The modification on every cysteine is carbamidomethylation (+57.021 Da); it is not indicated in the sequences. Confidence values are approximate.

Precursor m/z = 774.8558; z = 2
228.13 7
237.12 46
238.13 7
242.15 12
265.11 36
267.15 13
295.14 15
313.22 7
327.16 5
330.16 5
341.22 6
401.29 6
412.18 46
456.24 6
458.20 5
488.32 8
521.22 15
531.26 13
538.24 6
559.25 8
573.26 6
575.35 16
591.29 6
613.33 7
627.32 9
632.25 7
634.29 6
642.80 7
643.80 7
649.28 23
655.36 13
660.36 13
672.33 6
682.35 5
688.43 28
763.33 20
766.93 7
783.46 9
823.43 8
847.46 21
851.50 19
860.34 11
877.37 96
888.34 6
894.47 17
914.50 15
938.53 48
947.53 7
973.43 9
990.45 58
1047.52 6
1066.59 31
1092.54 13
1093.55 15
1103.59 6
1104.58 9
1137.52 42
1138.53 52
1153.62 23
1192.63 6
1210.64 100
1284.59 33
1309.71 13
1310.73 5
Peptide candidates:
#1 TYFFINNQCWR [0.99]
PTMs: only the fixed ones | Calculated mass: 1547.6980 Da | Precursor error: -0.6 ppm | Intensity explained: 50% | Bonds covered: 7 of 10 | From protein: Neutrophil collagenase (Mmp8, O70138) | Position in protein: 387-397 | Organism: Mus musculus | Stretches of unproven order: T1-Y2, C9-R11
Assigned peaks:
- y3, 521.22
- y4, 649.28
- y5, 763.33
- y6, 877.37
- y7, 990.45
- y8, 1137.52
- y9, 1284.59
- y9++, 642.80
- b2, 265.11
- b3, 412.18
- b4, 559.25
- b5, 672.33
- y4-NH3, 632.25
- y6-NH3, 860.34
- y7-NH3, 973.43
- y9-NH3++, 634.29
- a2, 237.12
- a4, 531.26
- internal IN, 228.13
- internal FF-CO, 267.15
- internal FF, 295.14
- internal YFF, 458.20
- y8 isotope, 1138.53

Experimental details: organism=Mus musculus. The sample: material: spleen macrophages; health: beta-thalassemia; genotype: Hbbth3/+ (heterozygous beta1/beta2 globin deletion). The sample was digested using trypsin. Note that the instrument was timsTOF Pro 2.